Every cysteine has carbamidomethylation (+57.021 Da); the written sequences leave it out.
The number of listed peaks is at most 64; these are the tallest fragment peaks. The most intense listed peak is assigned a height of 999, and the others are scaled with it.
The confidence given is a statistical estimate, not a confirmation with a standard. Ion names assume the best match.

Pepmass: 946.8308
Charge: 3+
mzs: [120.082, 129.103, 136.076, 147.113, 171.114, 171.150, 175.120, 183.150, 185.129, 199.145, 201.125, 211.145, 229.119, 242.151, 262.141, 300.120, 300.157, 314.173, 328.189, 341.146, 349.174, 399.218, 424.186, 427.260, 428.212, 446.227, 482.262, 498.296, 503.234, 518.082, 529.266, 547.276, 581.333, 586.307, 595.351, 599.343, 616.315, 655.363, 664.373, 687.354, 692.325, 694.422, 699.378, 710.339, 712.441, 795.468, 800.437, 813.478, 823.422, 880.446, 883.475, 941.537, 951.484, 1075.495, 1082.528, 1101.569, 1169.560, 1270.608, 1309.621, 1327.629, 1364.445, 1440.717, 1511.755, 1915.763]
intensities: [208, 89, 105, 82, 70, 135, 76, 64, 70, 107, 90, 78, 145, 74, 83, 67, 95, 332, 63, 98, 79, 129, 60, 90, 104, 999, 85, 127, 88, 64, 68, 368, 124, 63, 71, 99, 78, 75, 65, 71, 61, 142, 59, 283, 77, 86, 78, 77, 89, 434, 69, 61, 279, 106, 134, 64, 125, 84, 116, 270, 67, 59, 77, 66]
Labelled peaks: y(1)+ +K = 147.113; y(2)+ +D = 262.141; y(3)+ +S = 349.174; y(4)+ +P = 446.227; y(5)+ +T = 547.276; y(6)+ +Y = 710.339; y(7)+ +I = 823.422; y(8)+ +G = 880.446; y(9)+ +A = 951.484; y(10)+ +M = 1082.528; y(11)+ +S = 1169.560; y(12)+ +T = 1270.608; y(13)+ +G = 1327.629; y(14)+ +L = 1440.717; y(15)+ +A = 1511.755; b(2)+ +VV = 199.145; b(3)+ +D = 314.173; b(4)+ +L = 427.260; b(5)+ +A = 498.296; b(6)+ +T = 599.343; b(8)+ +LT = 813.478; b(10)+ +GA = 941.537; b(11)+ +C = 1101.569; y(1)-H2O+ = 129.103; y(4)-H2O+ = 428.212; y(5)-H2O+ = 529.266; y(6)-H2O+ = 692.325; y(13)-H2O+ = 1309.621; b(6)-H2O+ = 581.333; b(7)-H2O+ = 694.422; b(8)-H2O+ = 795.468; a(2)+ = 171.150; LG internal = 171.114; LA internal = 185.129; DL-CO internal = 201.125; DL internal = 229.119; ALG internal = 242.151; PSD internal = 300.120; DLA internal = 300.157; VDL internal = 328.189; Y immonium = 136.076
Leading candidate: VVDLATLTGACIIALGTSMAGIYTPSDK - 0.99
PTMs: only the fixed ones; Molecular formula: C124H208N30O41S2; Theoretical neutral mass: 2837.4555 Da; Observed mass: 2837.471 Da

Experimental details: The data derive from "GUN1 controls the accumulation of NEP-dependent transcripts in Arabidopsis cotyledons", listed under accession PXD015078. Species sampled: Arabidopsis thaliana. The sample: strain: Col-0; genotype: wild type; material: seedlings (cotyledons); treatment: lincomycin; time: 6 days after sowing; extract: soluble protein fraction. The peptides result from digestion with trypsin. Mass spectrometer: Q Exactive.